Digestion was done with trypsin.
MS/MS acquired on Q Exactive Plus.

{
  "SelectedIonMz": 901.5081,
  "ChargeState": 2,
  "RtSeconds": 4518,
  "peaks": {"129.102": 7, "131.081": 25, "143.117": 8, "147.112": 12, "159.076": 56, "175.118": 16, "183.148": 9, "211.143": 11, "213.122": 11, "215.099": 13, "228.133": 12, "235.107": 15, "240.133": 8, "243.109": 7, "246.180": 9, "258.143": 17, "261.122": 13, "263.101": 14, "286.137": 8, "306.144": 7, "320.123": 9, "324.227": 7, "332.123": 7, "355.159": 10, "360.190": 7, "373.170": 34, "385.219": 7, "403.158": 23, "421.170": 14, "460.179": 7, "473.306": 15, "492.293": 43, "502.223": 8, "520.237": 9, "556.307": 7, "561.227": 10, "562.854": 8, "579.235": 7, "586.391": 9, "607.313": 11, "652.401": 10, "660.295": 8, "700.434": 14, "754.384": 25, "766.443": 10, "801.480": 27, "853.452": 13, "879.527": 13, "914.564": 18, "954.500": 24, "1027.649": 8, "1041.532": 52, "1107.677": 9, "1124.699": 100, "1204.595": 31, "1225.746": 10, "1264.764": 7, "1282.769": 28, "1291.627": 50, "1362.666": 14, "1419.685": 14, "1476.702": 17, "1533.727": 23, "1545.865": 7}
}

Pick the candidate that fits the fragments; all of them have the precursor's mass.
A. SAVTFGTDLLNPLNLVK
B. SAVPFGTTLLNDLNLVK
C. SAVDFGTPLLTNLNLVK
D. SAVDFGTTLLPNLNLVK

C
Matched fragment ions of the b and y series: 6 for A, 6 for B, 16 for C and 13 for D.

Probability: 99%
Marked peaks: 129.102 -> y1-H2O+, 131.081 -> a2+, 147.112 -> y1+, 159.076 -> b2+, 183.148 -> internal-PL-CO, 211.143 -> internal-PL, 228.133 -> internal-NL, 235.107 -> internal-DF-CO, 240.133 -> b3-H2O+, 246.180 -> y2+, 258.143 -> b3+, 263.101 -> internal-DF, 286.137 -> internal-AVD, 306.144 -> internal-FGT, 320.123 -> internal-DFG, 324.227 -> internal-PLL, 355.159 -> b4-H2O+, 373.170 -> b4+, 421.170 -> internal-DFGT, 473.306 -> y4+, 502.223 -> b5-H2O+, 520.237 -> b5+, 562.854 -> y10++, 586.391 -> y5+, 652.401 -> internal-PLLTNL, 660.295 -> b7-H2O+, 700.434 -> y6+, 801.480 -> y7+, 914.564 -> y8+, 1027.649 -> y9+, 1107.677 -> y10-NH3+, 1124.699 -> y10+, 1225.746 -> y11+, 1264.764 -> y12-H2O+, 1282.769 -> y12+